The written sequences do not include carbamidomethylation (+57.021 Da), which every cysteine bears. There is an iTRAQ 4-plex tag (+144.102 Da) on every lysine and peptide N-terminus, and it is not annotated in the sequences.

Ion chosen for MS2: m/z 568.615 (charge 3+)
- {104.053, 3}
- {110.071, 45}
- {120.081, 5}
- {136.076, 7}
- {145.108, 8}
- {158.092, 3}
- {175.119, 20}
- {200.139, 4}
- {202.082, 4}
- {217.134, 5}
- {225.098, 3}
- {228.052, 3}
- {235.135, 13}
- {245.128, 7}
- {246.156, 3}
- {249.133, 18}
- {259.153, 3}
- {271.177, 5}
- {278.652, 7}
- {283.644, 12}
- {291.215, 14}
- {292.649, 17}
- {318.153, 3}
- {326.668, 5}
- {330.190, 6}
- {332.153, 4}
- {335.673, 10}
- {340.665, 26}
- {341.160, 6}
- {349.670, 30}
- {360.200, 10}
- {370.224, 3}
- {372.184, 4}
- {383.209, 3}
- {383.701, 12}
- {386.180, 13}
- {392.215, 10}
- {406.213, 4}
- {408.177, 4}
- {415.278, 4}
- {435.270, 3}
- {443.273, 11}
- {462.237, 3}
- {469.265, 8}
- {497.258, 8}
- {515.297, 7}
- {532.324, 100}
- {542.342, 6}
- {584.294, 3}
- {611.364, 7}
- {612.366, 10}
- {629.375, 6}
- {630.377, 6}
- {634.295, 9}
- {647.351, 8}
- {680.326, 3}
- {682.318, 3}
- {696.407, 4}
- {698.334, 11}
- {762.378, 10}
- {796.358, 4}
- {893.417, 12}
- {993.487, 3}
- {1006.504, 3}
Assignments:
* 104.053 = Imm-M
* 110.071 = Imm-H
* 120.081 = Imm-F
* 145.108 = whole tag
* 158.092 = y1-NH3
* 175.119 = y1
* 202.082 = internal SN
* 217.134 = internal PF-CO
* 225.098 = internal HS
* 245.128 = internal PF
* 246.156 = b1
* 249.133 = b3^2
* 271.177 = y2-NH3
* 283.644 = b4-H2O^2
* 292.649 = b4^2
* 340.665 = b5-H2O^2
* 341.160 = b5-NH3^2
* 349.670 = b5^2
* 360.200 = b2
* 406.213 = b6^2
* 435.270 = y3
* 469.265 = a3
* 497.258 = b3
* 515.297 = y4-NH3
* 532.324 = y4
* 584.294 = b4
* 647.351 = y5
* 680.326 = b5-H2O
* 698.334 = b5
* 762.378 = y6
* 893.417 = y7
* 1006.504 = y8
Candidates, best first:
  TNHSNIMDDPFIR [0.99]
Modifications: only the fixed ones | Elemental formula: C70[13C]3H114N21[15N]O23S | Theoretical neutral mass: 1702.8219 Da | Backbone bonds with an ion: 11 of 12 | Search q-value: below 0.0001 | Taxon: Mus musculus | Precursor neutral mass: 1702.823 Da | Stretches of unproven order: F11-I12

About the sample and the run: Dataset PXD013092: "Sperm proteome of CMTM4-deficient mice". Taxonomy: Mus musculus. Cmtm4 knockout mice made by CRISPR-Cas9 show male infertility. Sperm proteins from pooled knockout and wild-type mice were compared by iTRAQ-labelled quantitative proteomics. The proteins were cleaved with trypsin. These spectra were measured on Q Exactive.